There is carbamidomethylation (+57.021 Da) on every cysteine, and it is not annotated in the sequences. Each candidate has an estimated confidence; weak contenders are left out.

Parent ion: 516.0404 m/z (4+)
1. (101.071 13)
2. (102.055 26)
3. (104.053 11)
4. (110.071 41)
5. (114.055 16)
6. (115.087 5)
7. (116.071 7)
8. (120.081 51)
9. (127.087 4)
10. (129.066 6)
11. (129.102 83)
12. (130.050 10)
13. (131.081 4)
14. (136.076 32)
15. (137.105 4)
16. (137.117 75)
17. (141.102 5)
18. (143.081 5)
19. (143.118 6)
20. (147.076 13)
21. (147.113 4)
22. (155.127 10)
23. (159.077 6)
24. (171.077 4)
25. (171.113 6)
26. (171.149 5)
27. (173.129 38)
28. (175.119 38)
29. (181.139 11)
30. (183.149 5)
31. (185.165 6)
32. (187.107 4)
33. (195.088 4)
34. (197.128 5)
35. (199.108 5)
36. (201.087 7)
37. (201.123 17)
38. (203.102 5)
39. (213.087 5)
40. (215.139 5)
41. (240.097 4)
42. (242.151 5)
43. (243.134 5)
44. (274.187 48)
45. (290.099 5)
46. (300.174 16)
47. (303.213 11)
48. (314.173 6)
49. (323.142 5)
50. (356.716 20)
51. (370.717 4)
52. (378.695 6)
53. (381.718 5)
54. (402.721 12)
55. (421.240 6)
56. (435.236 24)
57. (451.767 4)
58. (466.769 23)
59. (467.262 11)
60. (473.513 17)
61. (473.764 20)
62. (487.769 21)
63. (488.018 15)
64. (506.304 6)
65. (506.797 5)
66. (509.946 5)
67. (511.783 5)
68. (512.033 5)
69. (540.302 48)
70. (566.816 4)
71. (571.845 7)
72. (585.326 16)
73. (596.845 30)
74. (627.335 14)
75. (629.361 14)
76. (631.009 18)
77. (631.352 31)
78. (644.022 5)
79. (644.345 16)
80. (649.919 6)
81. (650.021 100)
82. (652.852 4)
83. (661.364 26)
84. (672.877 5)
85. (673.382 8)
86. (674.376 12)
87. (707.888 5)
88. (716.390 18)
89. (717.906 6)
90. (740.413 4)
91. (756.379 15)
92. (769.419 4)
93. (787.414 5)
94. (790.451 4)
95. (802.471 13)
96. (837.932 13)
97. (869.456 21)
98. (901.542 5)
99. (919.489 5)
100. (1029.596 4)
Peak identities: {"175.12": "y1", "274.19": "y2", "402.72": "y7^2", "466.77": "y8^2", "540.30": "y9^2", "596.85": "y10^2", "661.36": "y11^2", "717.91": "y12^2", "585.33": "y14^3", "631.01": "y15^3", "473.51": "y15^4", "650.02": "y16^3", "487.77": "y16^4", "171.11": "b2", "627.34": "b5", "314.17": "b5^2", "740.41": "b6", "370.72": "b6^2", "869.46": "b7", "435.24": "b7^2", "629.36": "b10^2", "672.88": "b11^2", "716.39": "b12^2", "787.41": "y7-NH3", "652.85": "y11-NH3^2", "707.89": "b12-NH3^2", "143.12": "a2", "511.78": "parent-NH3^4", "195.09": "GH internal", "201.09": "AE internal", "215.14": "IE-CO internal", "243.13": "IE internal", "102.06": "imm E", "110.07": "imm H", "120.08": "imm F", "136.08": "imm Y", "473.76": "y15^4 M+1", "488.02": "y16^4 M+1", "512.03": "parent-NH3^4 M+1"}
Top candidate: IGHRYIEIFKSSRAEVR
How sure: confident
Alternative assignments: nothing close
Elemental formula: C92H149N29O25
Monoisotopic mass: 2060.1279 Da
Explained intensity: 53%
Bonds covered: 13 of 16
Measured neutral mass: 2060.132 Da

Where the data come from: Taxonomy: Homo sapiens. The sample: strain: MCF-7; material: cell lysate; method: SILAC, Q Exactive; silac pair: MCF-7 vs MCF-7 control. The digest was prepared with trypsin. Fragmented using HCD.